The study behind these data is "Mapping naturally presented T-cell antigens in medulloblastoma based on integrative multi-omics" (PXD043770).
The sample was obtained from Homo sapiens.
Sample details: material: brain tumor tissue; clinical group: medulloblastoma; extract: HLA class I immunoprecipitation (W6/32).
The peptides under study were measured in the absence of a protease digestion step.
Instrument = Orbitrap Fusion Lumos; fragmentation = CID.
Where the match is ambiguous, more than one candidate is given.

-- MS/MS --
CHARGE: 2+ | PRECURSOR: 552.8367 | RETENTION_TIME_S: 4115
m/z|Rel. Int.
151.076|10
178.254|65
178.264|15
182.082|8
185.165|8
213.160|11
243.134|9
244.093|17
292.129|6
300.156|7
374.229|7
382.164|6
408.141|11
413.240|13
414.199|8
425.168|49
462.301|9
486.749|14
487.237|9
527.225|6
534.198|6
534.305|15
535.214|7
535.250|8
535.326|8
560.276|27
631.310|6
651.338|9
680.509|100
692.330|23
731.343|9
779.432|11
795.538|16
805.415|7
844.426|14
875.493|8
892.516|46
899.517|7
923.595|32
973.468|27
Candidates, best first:
#1 VLLKILDQY (99%)
Mods: none
Calculated monoisotopic mass: 1103.6590 Da
Mass error: -0.2 ppm
Explained intensity: 50%
Backbone bonds with an ion: 6 of 8
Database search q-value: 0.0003
From protein: Importin-8 (IPO8, O15397)
Residues the ladder does not order: V1-L2
Fragment ions: 182.082 (y1+); 185.165 (a2+); 213.160 (b2+); 244.093 (int(DQ)); 292.129 (y2-H2O+); 408.141 (y3-NH3+); 425.168 (y3+); 462.301 (b8++); 651.338 (y5+); 680.509 (b6+); 779.432 (y6+); 795.538 (b7+); 875.493 (y7-NH3+); 892.516 (y7+); 923.595 (b8+)
Another precursor seems to contribute: GEIIM[Oxidation]GNIEL, charge 2, m/z 552.78; its peaks: 300.156 (b3+); 374.229 (y3+); 413.240 (b4+); 560.276 (b5+); 692.330 (y6+); 731.343 (b7+); 805.415 (y7+); 844.426 (b8+); 973.468 (b9+)